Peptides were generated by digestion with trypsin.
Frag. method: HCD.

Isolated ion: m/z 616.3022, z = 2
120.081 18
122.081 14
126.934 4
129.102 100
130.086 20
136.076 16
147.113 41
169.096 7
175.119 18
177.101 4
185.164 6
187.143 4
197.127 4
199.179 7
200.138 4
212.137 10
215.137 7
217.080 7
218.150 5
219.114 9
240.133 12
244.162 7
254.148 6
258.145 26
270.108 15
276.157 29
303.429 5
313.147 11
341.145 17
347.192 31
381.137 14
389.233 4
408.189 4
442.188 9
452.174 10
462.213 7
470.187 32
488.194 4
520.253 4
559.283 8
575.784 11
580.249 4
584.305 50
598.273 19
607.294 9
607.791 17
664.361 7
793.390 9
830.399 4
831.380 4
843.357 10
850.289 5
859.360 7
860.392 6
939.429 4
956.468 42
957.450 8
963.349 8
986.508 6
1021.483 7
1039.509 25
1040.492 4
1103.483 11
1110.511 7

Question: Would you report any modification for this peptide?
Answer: Affirmative: oxidation on M2.

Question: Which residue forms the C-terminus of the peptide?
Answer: K, that is, lysine.

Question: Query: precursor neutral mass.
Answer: The expression (m/z − 1.00728) × 2 evaluates to 1230.590 Da.

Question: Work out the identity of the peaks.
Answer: 147.11 y(1); 276.16 y(2); 389.23 y(3); 664.36 y(5); 843.36 b(6); 956.47 b(7); 129.10 y(1)-H2O; 130.09 y(1)-NH3; 258.15 y(2)-H2O; 1039.51 y(8)-CH4SO; 212.14 b(2)-CH4SO; 939.43 b(7)-NH3; 584.31 precursor-CH4SO^2; 607.29 precursor-H2O^2; 607.79 precursor-NH3^2; 120.08 immonium F; 136.08 immonium Y

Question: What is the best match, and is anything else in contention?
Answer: KM[Oxidation]YEQFLEK
Probability: 90%